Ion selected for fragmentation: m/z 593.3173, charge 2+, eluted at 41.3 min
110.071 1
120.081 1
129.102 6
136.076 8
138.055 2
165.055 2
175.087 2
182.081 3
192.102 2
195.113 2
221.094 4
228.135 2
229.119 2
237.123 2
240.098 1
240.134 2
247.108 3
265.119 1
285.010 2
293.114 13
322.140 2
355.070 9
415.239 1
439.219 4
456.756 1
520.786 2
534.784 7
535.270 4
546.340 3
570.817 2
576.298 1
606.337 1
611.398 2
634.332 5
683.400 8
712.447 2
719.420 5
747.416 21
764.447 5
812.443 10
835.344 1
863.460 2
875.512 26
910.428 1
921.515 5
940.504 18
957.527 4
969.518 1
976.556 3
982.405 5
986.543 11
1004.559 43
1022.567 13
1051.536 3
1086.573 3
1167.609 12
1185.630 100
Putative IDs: {"YTNRVLKEY": "confident"}
Modifications: none | Calculated mass: 1184.6190 Da | Mass error: +0.9 ppm | Backbone bonds with an ion: 6 of 8 | Species: Homo sapiens | Neutral mass: 1184.620 Da
Interpreted peaks:
* 1185.630 = p
* 1004.559 = b(8)
* 875.512 = b(7)
* 747.416 = b(6)
* 1022.567 = y(8)
* 293.114 = y(2)-H2O
* 986.543 = b(8)-H2O
* 136.076 = imm. Y
* 634.332 = b(5)
* 719.420 = a(6)
* 921.515 = y(7)
* 439.219 = y(3)
* 976.556 = a(8)
* 247.108 = b(2)-H2O
* 182.081 = y(1)
* 237.123 = a(2)
* 606.337 = a(5)
* 265.119 = b(2)

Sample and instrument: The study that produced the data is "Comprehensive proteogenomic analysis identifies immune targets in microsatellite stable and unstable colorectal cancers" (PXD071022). Organism(s): Homo sapiens. Sample conditions: material: primary tumor tissue (colon); clinical group: colorectal adenocarcinoma; extract: HLA class I peptides (W6/32 immunoprecipitation). Sample preparation did not include digestion with a protease. Instrument | Orbitrap Ascend.